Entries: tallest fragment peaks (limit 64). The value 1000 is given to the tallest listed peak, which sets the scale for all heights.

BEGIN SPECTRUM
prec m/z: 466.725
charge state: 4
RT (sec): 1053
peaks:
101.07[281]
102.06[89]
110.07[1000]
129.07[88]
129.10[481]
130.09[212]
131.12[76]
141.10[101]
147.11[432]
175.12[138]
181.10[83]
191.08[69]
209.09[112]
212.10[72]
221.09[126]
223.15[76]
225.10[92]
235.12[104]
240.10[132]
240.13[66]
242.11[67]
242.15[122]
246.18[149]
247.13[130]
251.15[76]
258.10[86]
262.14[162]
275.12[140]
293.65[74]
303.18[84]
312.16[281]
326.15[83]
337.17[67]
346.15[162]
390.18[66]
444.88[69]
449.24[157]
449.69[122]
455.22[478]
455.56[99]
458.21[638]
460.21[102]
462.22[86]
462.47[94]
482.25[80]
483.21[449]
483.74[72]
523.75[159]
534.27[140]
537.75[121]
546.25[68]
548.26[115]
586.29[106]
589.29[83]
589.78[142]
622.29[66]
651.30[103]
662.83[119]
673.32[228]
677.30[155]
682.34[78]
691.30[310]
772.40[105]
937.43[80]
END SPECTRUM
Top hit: EPHHPAQTGHVSHSSQK
P(correct): 99%
PTMs: none
Formula: C78H118N28O26
Calculated mass: 1862.8772 Da
Cleavages seen: 8 of 16
Protein's organism: Homo sapiens
Residues whose order the peaks leave open: E1-H4, P5-Q7, G9-H10, S14-Q16
Assigned peaks:
110.07,imm H
129.10,y1-H2O
483.21,b4-H2O
147.11,y1
101.07,imm Q
673.32,y6
130.09,y1-NH3
346.15,b3-H2O
449.24,y4
589.78,y11-NH3 2+
534.27,y10 2+
275.12,internal HH
247.13,internal HH-CO
537.75,b10-H2O 2+
209.09,b2-H2O
586.29,y5
772.40,y7
235.12,internal PH
651.30,b6-H2O
462.47,prec-NH3 4+
225.10,internal SH
102.06,a1
462.22,prec-H2O 4+
326.15,b6-H2O 2+
589.29,y11-H2O 2+
937.43,b9-H2O
682.34,y13 2+
293.65,y5 2+
483.74,y9 2+
242.11,b4-H2O 2+
337.17,y6 2+
390.18,b7-H2O 2+

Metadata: Organism(s): Homo sapiens. Sample details: material: cell line; strain: TYKNUCP. Proteins were subjected to digestion with trypsin. How were the ions fragmented? By HCD.